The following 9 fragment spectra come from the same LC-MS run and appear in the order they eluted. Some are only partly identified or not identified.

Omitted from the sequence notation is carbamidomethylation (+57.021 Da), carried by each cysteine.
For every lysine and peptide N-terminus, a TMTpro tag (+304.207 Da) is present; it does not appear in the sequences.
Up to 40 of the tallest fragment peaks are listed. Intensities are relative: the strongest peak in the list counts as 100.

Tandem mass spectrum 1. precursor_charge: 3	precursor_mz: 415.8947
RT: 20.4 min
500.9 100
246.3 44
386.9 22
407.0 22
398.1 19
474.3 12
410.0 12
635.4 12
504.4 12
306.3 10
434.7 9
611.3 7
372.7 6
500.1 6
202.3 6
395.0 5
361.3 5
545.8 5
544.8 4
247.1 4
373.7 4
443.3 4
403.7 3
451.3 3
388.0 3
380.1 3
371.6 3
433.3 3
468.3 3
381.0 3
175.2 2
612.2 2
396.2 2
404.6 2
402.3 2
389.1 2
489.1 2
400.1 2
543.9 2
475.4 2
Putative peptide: QAMHLDAR
Probability correct: 99%
Calculated monoisotopic mass: 1244.6620 Da
Explained intensity: 64%
Source protein: Regulator of nonsense transcripts 2 (UPF2, Q9HAU5)
Assignments: {"y1": 175.2, "y2": 246.3, "y5 2+": 306.3, "y3": 361.3, "b4 2+": 386.9, "parent-H2O 3+": 410.0, "b1": 433.3, "b5 2+": 443.3, "y4": 474.3, "y4 M+1": 475.4, "b6 2+": 500.9, "b2": 504.4, "b3": 635.4}

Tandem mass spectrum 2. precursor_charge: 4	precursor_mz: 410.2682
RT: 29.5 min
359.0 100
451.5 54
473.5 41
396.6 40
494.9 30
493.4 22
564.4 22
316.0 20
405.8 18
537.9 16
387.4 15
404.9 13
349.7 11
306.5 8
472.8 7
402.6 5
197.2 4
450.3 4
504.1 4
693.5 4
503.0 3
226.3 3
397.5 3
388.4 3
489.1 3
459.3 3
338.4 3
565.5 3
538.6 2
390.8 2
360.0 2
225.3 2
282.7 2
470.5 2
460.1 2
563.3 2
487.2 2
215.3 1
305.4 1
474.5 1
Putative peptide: TSALLGARLK
Probability correct: 75%
Assignments: {"y1 2+": 226.3, "y7 3+": 359.0, "y4 2+": 396.6, "y1": 451.5, "b2": 493.4, "b8 2+ or y7 2+": 537.9, "y2 or b3": 564.4}

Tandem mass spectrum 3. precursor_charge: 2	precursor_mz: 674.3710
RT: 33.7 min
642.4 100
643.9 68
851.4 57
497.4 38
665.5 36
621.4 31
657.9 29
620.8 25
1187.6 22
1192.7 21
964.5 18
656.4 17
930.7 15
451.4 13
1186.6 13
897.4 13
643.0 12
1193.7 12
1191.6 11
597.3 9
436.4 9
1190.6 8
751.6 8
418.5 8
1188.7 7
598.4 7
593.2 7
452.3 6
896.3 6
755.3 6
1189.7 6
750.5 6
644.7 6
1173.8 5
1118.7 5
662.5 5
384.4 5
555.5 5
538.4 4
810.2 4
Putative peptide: LHAEFAAER
Probability correct: 90%
Calculated monoisotopic mass: 1346.7267 Da
Explained intensity: 12%
Source protein: dCTP pyrophosphatase 1 (DCTPP1, Q9H773)
Assignments: {"b1": 418.5, "b2": 555.5, "y5": 593.2, "parent-H2O 2+": 665.5, "b4": 755.3, "y8": 930.7, "b8": 1173.8}

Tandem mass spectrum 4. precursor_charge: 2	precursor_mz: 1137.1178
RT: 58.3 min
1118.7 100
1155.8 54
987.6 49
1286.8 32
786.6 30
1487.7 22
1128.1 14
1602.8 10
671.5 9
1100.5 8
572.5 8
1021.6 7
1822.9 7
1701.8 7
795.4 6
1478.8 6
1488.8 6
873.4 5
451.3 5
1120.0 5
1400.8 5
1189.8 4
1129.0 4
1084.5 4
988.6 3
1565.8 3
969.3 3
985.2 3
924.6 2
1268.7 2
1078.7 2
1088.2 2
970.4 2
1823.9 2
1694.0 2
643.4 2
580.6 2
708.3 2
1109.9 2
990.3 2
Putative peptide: PGLVDSNPAPPESQEK
Probability correct: 99%
Calculated monoisotopic mass: 2272.2196 Da
Explained intensity: 95%
Source protein: Cytochrome c oxidase copper chaperone (COX17, Q14061)
Assignments: {"y1": 451.3, "b3": 572.5, "y2": 580.6, "a4": 643.4, "b4": 671.5, "y3": 708.3, "b5": 786.6, "y4": 795.4, "b6": 873.4, "y5": 924.6, "b7": 987.6, "b7 M+1": 988.6, "y6": 1021.6, "b8": 1084.5, "y7-H2O": 1100.5, "y7": 1118.7, "parent-H2O 2+": 1128.1, "b9": 1155.8, "y8": 1189.8, "y9-H2O": 1268.7, "y9": 1286.8, "y10": 1400.8, "b12": 1478.8, "y11": 1487.7, "y11 M+1": 1488.8, "b13": 1565.8, "y12": 1602.8, "b14": 1694.0, "y13": 1701.8, "b15": 1822.9, "b15 M+1": 1823.9}

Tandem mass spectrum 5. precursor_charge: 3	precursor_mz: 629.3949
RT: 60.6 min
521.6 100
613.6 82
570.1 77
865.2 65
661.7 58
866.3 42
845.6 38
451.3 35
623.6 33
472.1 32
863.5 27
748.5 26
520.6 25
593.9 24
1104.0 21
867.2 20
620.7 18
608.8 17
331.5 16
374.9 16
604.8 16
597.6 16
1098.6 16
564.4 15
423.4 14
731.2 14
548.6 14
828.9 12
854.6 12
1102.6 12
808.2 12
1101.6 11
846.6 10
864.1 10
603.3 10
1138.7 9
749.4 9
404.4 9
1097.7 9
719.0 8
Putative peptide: REAALPPVSPLK
Probability correct: 99%
Calculated monoisotopic mass: 1885.1646 Da
Explained intensity: 59%
Source protein: Eukaryotic translation initiation factor 4 gamma 1 (EIF4G1, Q04637)
Assignments: {"b3 2+ or y3 2+": 331.5, "y4 2+": 374.9, "b5 2+": 423.4, "y1": 451.3, "b6 2+": 472.1, "b7 2+": 520.6, "y7 2+": 521.6, "y2": 564.4, "b8 2+": 570.1, "y9 2+ or b9 2+": 613.6, "parent-H2O 3+": 623.6, "y3 or b10 2+": 661.7, "y4": 748.5, "y4 M+1": 749.4, "b5": 845.6, "b5 M+1": 846.6, "b8": 1138.7}

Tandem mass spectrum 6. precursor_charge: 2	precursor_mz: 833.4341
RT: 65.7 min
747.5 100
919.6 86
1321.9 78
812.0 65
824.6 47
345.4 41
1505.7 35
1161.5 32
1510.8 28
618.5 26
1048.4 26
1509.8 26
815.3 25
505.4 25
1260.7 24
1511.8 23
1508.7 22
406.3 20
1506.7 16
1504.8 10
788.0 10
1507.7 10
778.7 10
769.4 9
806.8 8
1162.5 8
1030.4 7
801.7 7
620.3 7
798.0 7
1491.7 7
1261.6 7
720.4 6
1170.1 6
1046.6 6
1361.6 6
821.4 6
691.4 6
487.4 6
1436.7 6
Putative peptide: TVIEPMACDGLR
Probability correct: 99%
Calculated monoisotopic mass: 1664.8551 Da
Explained intensity: 62%
Source protein: Plasma membrane calcium-transporting ATPase 4 (ATP2B4, P23634)
Assignments: {"y3": 345.4, "b1": 406.3, "b2-H2O": 487.4, "b2": 505.4, "b3": 618.5, "y5": 620.3, "y6": 691.4, "b4": 747.5, "parent-H2O 2+": 824.6, "y8": 919.6, "y9-H2O": 1030.4, "b7": 1046.6, "y9": 1048.4, "y10": 1161.5, "y10 M+1": 1162.5, "y11": 1260.7, "y11 M+1": 1261.6, "b9": 1321.9, "b11": 1491.7}

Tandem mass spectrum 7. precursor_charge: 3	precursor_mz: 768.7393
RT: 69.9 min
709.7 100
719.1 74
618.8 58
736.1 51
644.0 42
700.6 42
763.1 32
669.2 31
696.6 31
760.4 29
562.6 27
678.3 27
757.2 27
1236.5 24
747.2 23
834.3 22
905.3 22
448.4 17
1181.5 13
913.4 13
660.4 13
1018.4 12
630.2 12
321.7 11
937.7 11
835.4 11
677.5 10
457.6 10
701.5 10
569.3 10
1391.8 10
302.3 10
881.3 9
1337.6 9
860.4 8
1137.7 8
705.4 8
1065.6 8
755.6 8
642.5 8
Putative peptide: ISHLGTPLYLACENQQR
Probability correct: 99%
Calculated monoisotopic mass: 2303.2017 Da
Explained intensity: 45%
Source protein: Ankyrin repeat and SOCS box protein 9 (ASB9, Q96DX5)
Assignments: {"b3 2+": 321.7, "b6 2+": 457.6, "b8 2+": 562.6, "b3": 642.5, "b9 2+": 644.0, "y11 2+": 696.6, "b10 2+": 700.6, "b11 2+": 736.1, "y12 2+": 747.2, "b4": 755.6, "parent-H2O 3+": 763.1, "y6": 834.3, "y6 M+1": 835.4, "y7": 905.3, "b6": 913.4, "b14 2+": 937.7, "y8": 1018.4, "b16 2+": 1065.6, "y9": 1181.5, "y11": 1391.8}

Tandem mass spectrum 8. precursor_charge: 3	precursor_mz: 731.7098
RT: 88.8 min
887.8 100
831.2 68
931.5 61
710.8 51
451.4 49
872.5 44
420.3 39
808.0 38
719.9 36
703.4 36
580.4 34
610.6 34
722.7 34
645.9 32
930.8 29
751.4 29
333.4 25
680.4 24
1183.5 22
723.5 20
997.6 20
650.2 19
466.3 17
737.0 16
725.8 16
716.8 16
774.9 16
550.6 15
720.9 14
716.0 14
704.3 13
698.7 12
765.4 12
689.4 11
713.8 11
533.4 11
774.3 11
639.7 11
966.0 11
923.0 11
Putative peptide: CGPDGGEEIASIGILSSAR
Probability correct: 90%
Calculated monoisotopic mass: 2192.1068 Da
Explained intensity: 46%
Source protein: ATPase PAAT (PAAT, Q9H8K7)
Assignments: {"y3": 333.4, "y4": 420.3, "y5": 533.4, "b9 2+": 610.6, "b10 2+": 645.9, "b11-H2O 2+": 680.4, "b11 2+": 689.4, "y7": 703.4, "y7 M+1": 704.3, "parent-H2O 3+": 725.8, "b12-H2O 2+": 737.0, "b13-H2O 2+": 765.4, "b14 2+": 831.2, "b15 2+": 887.8, "b16 2+": 931.5}

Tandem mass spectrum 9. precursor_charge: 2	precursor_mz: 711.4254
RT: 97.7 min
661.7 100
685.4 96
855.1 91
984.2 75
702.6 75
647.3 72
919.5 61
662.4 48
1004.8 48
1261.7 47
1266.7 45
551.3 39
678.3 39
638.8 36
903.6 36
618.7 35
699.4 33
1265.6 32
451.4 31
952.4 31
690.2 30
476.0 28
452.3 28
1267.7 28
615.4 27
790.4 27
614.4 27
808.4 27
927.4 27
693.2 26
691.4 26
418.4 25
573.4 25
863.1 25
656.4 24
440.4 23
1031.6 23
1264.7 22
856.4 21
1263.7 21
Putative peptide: LFNEAAAIIR
Probability correct: 60%
Assignments: {"b1": 418.4, "y6": 614.4, "b3-NH3": 662.4, "parent-H2O 2+": 702.6, "b4-H2O": 790.4, "b4": 808.4, "y9": 1004.8}

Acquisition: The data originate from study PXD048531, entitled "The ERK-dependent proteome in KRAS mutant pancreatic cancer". The sample under study is from Homo sapiens. The study maps ERK-dependent protein and phosphosite changes in KRAS mutant pancreatic cancer cell lines treated with the selective ERK1/2 inhibitor SCH772984 or DMSO for 1 and 24 h. Each cell line forms one TMTpro 16-plex set (quadruplicates per condition and time), fractionated by high-pH reversed phase and analysed for global proteome and Fe-NTA/TiO2-enriched phosphoproteome. Experimental condition: material: cultured cells; health: pancreatic ductal adenocarcinoma (KRAS mutant); extract: total peptides (global proteome); multiplexed conditions: SCH772984 1 uM vs vehicle (DMSO), 1 h and 24 h; fraction: 15. Enzyme: trypsin. Run on Orbitrap Fusion Lumos, fragmented with CID. The fragment scans are low resolution (about ±0.5 m/z).